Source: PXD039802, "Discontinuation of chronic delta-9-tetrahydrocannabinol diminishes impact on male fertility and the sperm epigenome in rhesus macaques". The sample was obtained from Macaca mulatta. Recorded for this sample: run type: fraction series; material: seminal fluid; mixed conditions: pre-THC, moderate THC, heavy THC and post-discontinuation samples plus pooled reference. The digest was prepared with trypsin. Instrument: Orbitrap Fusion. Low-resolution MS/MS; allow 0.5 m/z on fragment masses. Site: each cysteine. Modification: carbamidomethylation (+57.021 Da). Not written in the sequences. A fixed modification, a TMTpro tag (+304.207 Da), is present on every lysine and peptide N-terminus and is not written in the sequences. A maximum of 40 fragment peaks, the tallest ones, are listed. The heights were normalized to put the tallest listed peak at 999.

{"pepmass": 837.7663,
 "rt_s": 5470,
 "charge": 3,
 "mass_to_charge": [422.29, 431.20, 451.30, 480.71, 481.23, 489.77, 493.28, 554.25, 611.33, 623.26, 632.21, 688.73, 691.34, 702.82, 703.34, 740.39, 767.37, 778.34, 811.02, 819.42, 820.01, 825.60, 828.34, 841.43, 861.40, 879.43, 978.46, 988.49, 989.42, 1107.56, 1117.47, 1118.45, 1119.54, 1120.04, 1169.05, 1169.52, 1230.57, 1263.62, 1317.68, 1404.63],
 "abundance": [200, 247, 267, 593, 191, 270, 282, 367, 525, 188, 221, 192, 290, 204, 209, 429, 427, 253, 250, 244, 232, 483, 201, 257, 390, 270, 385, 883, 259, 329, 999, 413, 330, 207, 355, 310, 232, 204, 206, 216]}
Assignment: STPTSTVESSLEFTQ[Deamidated]SHLVR
Posterior probability: 0.98
Alternatives: n/a
Mods: deamidation on Q15
Molecular formula: C102[13C]7H176N26[15N]2O39
Precursor error: -2.2 ppm
Share of listed intensity explained: 68%
Fragment ions: b7 2+ (489.77), b2 (493.28), b8 2+ (554.25), y5 (611.33), b10-H2O 2+ (632.21), b4 (691.34), y12 2+ (703.34), y6 (740.39), y13 2+ (767.37), b5 (778.34), y7 (841.43), b6-H2O (861.40), b6 (879.43), b7 (978.46), y8 (988.49), y8 isotope (989.42), b8 (1107.56), y9 (1117.47), y9 isotope (1118.45), b18 2+ (1120.04), b19 2+ (1169.05), y10 (1230.57), b10-H2O (1263.62), y11 (1317.68), y12 (1404.63)